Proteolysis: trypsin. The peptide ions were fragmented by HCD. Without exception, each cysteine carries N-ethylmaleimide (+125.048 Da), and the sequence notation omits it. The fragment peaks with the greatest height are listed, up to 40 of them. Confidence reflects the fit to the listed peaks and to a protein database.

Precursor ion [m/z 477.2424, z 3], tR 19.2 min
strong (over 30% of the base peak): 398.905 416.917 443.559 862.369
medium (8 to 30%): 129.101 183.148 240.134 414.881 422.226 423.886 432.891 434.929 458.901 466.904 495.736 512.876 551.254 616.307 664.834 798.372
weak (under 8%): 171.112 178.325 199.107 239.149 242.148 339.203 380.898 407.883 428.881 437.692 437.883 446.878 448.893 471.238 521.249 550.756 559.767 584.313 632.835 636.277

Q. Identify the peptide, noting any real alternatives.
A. TPLQKPEDAM(ox)QR (confidence 0.99)

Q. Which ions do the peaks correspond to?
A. 521.249 -> y4+, 636.277 -> y5+, 862.369 -> y7+, 495.736 -> y8++, 559.767 -> y9++, 616.307 -> y10++, 664.834 -> y11++, 443.559 -> y11+++, 199.107 -> b2+, 798.372 -> y7-CH4SO+, 550.756 -> y9-H2O++, 551.254 -> y9-NH3++, 584.313 -> y10-CH4SO++, 632.835 -> y11-CH4SO++, 171.112 -> a2+, 471.238 -> precursor-H2O+++, 339.203 -> internal PLQ